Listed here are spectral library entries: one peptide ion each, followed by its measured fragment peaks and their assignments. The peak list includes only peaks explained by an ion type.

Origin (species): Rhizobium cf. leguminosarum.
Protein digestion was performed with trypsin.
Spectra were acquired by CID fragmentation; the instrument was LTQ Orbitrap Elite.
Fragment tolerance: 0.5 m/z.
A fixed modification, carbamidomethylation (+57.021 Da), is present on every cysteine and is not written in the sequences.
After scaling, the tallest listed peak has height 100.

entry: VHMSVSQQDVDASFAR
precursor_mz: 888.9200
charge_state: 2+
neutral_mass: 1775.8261
peak_list:
- {mz: 368.02, intensity: 17, annotation: "b3"}
- {mz: 455.09, intensity: 7, annotation: "b4"}
- {mz: 480.10, intensity: 9, annotation: "y4"}
- {mz: 526.25, intensity: 5, annotation: "a5"}
- {mz: 536.19, intensity: 9, annotation: "b5-H2O"}
- {mz: 551.20, intensity: 28, annotation: "y5"}
- {mz: 552.20, intensity: 7, annotation: "y5 13C"}
- {mz: 554.18, intensity: 14, annotation: "b5"}
- {mz: 623.32, intensity: 5, annotation: "b6-H2O"}
- {mz: 641.16, intensity: 5, annotation: "b6"}
- {mz: 666.27, intensity: 19, annotation: "y6"}
- {mz: 667.38, intensity: 6, annotation: "y6 13C"}
- {mz: 751.29, intensity: 5, annotation: "b7-H2O"}
- {mz: 765.33, intensity: 25, annotation: "y7"}
- {mz: 769.37, intensity: 6, annotation: "b7"}
- {mz: 770.79, intensity: 11, annotation: "y14^2+"}
- {mz: 839.30, intensity: 34, annotation: "y15^2+"}
- {mz: 862.32, intensity: 5, annotation: "y8-H2O"}
- {mz: 879.88, intensity: 13, annotation: "precursor-H2O^2+"}
- {mz: 1008.50, intensity: 17, annotation: "y9"}
- {mz: 1009.46, intensity: 8, annotation: "y9 13C"}
- {mz: 1012.43, intensity: 20, annotation: "b9"}
- {mz: 1111.56, intensity: 15, annotation: "b10"}
- {mz: 1112.61, intensity: 5, annotation: "b10 13C"}
- {mz: 1119.45, intensity: 5, annotation: "y10-NH3"}
- {mz: 1136.56, intensity: 15, annotation: "y10"}
- {mz: 1137.45, intensity: 8, annotation: "y10 13C"}
- {mz: 1205.60, intensity: 10, annotation: "y11-H2O"}
- {mz: 1223.57, intensity: 100, annotation: "y11"}
- {mz: 1224.55, intensity: 25, annotation: "y11 13C"}
- {mz: 1226.54, intensity: 29, annotation: "b11"}
- {mz: 1227.38, intensity: 6, annotation: "b11 13C"}
- {mz: 1297.57, intensity: 11, annotation: "b12"}
- {mz: 1298.58, intensity: 5, annotation: "b12 13C"}
- {mz: 1322.71, intensity: 17, annotation: "y12"}
- {mz: 1323.66, intensity: 13, annotation: "y12 13C"}
- {mz: 1409.70, intensity: 37, annotation: "y13"}
- {mz: 1410.64, intensity: 17, annotation: "y13 13C"}
- {mz: 1522.76, intensity: 8, annotation: "y14-H2O"}
- {mz: 1523.81, intensity: 6, annotation: "y14-H2O 13C"}
- {mz: 1540.72, intensity: 60, annotation: "y14"}
- {mz: 1541.72, intensity: 32, annotation: "y14 13C"}
- {mz: 1602.73, intensity: 5, annotation: "b15"}
Match probability: 99%

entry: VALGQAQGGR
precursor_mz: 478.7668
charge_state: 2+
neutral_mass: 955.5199
peak_list:
- {mz: 170.91, intensity: 12, annotation: "b2"}
- {mz: 174.93, intensity: 2, annotation: "y1"}
- {mz: 271.99, intensity: 9, annotation: "y3-NH3"}
- {mz: 284.03, intensity: 10, annotation: "b3"}
- {mz: 288.99, intensity: 15, annotation: "y3"}
- {mz: 313.14, intensity: 5, annotation: "a4"}
- {mz: 341.09, intensity: 3, annotation: "b4"}
- {mz: 393.59, intensity: 100, annotation: "y8^2+"}
- {mz: 417.09, intensity: 16, annotation: "y4"}
- {mz: 418.10, intensity: 2, annotation: "y4 13C"}
- {mz: 429.15, intensity: 10, annotation: "y9^2+"}
- {mz: 452.14, intensity: 5, annotation: "b5-NH3"}
- {mz: 469.19, intensity: 12, annotation: "b5"}
- {mz: 469.64, intensity: 19, annotation: "precursor-H2O^2+"}
- {mz: 488.17, intensity: 25, annotation: "y5"}
- {mz: 489.12, intensity: 4, annotation: "y5 13C"}
- {mz: 523.21, intensity: 3, annotation: "b6-NH3"}
- {mz: 540.19, intensity: 8, annotation: "b6"}
- {mz: 541.12, intensity: 2, annotation: "b6 13C"}
- {mz: 616.27, intensity: 10, annotation: "y6"}
- {mz: 617.24, intensity: 4, annotation: "y6 13C"}
- {mz: 651.19, intensity: 2, annotation: "b7-NH3"}
- {mz: 656.28, intensity: 3, annotation: "y7-NH3"}
- {mz: 668.34, intensity: 8, annotation: "b7"}
- {mz: 669.27, intensity: 2, annotation: "b7 13C"}
- {mz: 673.21, intensity: 47, annotation: "y7"}
- {mz: 674.27, intensity: 11, annotation: "y7 13C"}
- {mz: 786.36, intensity: 21, annotation: "y8"}
- {mz: 787.25, intensity: 9, annotation: "y8 13C"}
- {mz: 857.46, intensity: 2, annotation: "y9"}
Match probability: 99%

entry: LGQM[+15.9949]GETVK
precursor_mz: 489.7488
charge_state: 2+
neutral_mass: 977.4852
peak_list:
- {mz: 146.91, intensity: 7, annotation: "y1"}
- {mz: 170.98, intensity: 12, annotation: "b2"}
- {mz: 245.93, intensity: 6, annotation: "y2"}
- {mz: 298.94, intensity: 15, annotation: "b3"}
- {mz: 347.09, intensity: 22, annotation: "y3"}
- {mz: 404.57, intensity: 85, annotation: "y7^2+"}
- {mz: 433.06, intensity: 57, annotation: "y8^2+"}
- {mz: 446.03, intensity: 21, annotation: "b4"}
- {mz: 447.09, intensity: 6, annotation: "b4 13C"}
- {mz: 458.04, intensity: 21, annotation: "y4-H2O"}
- {mz: 476.15, intensity: 7, annotation: "y4"}
- {mz: 481.08, intensity: 100, annotation: "precursor-H2O^2+"}
- {mz: 533.15, intensity: 57, annotation: "y5"}
- {mz: 534.15, intensity: 12, annotation: "y5 13C"}
- {mz: 615.16, intensity: 5, annotation: "b6-NH3"}
- {mz: 632.07, intensity: 8, annotation: "b6"}
- {mz: 633.18, intensity: 4, annotation: "b6 13C"}
- {mz: 680.18, intensity: 67, annotation: "y6"}
- {mz: 681.18, intensity: 13, annotation: "y6 13C"}
- {mz: 791.17, intensity: 8, annotation: "y7-NH3"}
- {mz: 808.22, intensity: 14, annotation: "y7"}
- {mz: 809.20, intensity: 5, annotation: "y7 13C"}
- {mz: 814.22, intensity: 8, annotation: "b8-H2O"}
- {mz: 815.11, intensity: 5, annotation: "b8-H2O 13C"}
- {mz: 832.24, intensity: 11, annotation: "b8"}
- {mz: 833.28, intensity: 5, annotation: "b8 13C"}
- {mz: 865.22, intensity: 44, annotation: "y8"}
- {mz: 866.21, intensity: 20, annotation: "y8 13C"}
Match probability: 99%

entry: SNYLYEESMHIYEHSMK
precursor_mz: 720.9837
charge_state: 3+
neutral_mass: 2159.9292
peak_list:
- {mz: 364.93, intensity: 14, annotation: "b3 or y3"}
- {mz: 460.09, intensity: 3, annotation: "b4-H2O"}
- {mz: 478.16, intensity: 6, annotation: "b4"}
- {mz: 631.80, intensity: 5, annotation: "y10^2+"}
- {mz: 641.20, intensity: 3, annotation: "b5"}
- {mz: 654.07, intensity: 14, annotation: "y15^3+"}
- {mz: 696.18, intensity: 6, annotation: "y11^2+"}
- {mz: 760.69, intensity: 29, annotation: "y12^2+"}
- {mz: 842.32, intensity: 100, annotation: "y13^2+"}
- {mz: 898.84, intensity: 42, annotation: "y14^2+ or b14^2+"}
- {mz: 980.79, intensity: 58, annotation: "y15^2+"}
Match probability: 99%